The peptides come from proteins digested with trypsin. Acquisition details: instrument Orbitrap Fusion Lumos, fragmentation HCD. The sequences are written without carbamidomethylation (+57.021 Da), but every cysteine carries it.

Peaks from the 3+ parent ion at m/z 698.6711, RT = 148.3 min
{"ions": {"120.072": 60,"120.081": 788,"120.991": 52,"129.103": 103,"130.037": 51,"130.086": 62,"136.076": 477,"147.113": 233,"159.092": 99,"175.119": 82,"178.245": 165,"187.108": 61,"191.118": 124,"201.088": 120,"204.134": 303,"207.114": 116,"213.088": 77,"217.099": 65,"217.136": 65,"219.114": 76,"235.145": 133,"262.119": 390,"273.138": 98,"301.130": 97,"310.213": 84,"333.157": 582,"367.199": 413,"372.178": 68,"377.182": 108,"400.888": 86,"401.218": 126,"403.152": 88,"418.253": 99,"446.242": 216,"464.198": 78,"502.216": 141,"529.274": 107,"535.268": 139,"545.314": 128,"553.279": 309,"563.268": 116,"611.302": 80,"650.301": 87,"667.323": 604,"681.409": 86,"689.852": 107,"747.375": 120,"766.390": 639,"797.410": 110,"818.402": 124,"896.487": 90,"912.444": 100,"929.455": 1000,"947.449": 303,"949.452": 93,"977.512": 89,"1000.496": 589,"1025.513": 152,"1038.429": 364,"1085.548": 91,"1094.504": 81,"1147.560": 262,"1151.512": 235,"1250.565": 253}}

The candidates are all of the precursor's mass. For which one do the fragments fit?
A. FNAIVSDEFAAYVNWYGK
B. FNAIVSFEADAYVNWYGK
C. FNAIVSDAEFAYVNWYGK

Option C: FNAIVSDAEFAYVNWYGK. Match counts for b and y ions: 14 for A, 13 for B and 16 for C.

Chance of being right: 99%
Assigned peaks: 120.081 is immonium F, 129.103 is y1-H2O, 130.086 is y1-NH3, 136.076 is immonium Y, 147.113 is y1, 159.092 is immonium W, 187.108 is y2-NH3, 191.118 is int(FA-CO), 201.088 is int(AE), 204.134 is y2, 219.114 is int(FA), 262.119 is b2, 301.130 is int(NW), 333.157 is b3, 367.199 is y3, 377.182 is int(YVN), 446.242 is b4, 464.198 is int(NWY), 535.268 is y4-H2O, 545.314 is b5, 553.279 is y4, 650.301 is y5-NH3, 667.323 is y5, 747.375 is b7, 766.390 is y6, 818.402 is b8, 929.455 is y7, 947.449 is b9, 1000.496 is y8, 1147.560 is y9